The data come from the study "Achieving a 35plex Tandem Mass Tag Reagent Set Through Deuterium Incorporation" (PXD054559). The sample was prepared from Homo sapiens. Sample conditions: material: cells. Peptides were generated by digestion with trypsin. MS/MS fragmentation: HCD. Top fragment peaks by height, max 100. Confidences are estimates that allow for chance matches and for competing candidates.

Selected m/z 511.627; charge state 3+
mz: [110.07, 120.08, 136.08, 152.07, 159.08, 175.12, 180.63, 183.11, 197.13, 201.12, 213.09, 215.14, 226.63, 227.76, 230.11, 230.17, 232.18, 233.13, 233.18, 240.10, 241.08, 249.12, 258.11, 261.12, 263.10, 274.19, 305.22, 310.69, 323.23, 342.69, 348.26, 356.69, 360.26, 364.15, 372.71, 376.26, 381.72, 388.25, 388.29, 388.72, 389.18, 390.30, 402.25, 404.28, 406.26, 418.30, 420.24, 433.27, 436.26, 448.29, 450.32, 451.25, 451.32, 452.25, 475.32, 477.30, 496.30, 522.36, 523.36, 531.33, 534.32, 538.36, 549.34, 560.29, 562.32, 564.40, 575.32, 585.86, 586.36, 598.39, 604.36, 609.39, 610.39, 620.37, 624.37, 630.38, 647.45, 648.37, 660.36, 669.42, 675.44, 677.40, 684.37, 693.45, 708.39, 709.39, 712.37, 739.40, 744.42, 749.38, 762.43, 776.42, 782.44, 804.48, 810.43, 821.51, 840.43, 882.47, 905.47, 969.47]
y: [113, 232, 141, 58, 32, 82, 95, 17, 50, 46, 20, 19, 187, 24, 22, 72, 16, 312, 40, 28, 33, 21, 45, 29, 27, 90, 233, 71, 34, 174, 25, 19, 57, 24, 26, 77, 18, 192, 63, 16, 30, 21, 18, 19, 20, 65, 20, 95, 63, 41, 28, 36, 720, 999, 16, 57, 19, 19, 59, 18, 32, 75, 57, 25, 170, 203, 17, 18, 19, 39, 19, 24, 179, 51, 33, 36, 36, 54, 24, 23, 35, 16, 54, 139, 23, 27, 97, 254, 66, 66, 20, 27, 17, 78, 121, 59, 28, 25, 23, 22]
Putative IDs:
  (tmtpro)-M(ox)PYQEIK(tmtpro) [99%]
Molecular formula: C57[13C]14H115N11[15N]4O19S; Calculated mass: 1531.8565 Da; Share of listed intensity explained: 39%; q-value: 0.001; Taxon: Homo sapiens; Order taken from the database: P2-Y3
Fragment assignments: 136.08: imm. Y, 305.22: whole tag, 389.18: int. PYQ, 402.25: y4-H2O²⁺, 451.32: y1, 452.25: b1, 564.40: y2, 648.37: b3-CH4SO, 675.44: y3-H2O, 684.37: a3, 693.45: y3, 712.37: b3, 776.42: b4-CH4SO, 804.48: y4-NH3, 821.51: y4, 840.43: b4, 905.47: b5-CH4SO, 969.47: b5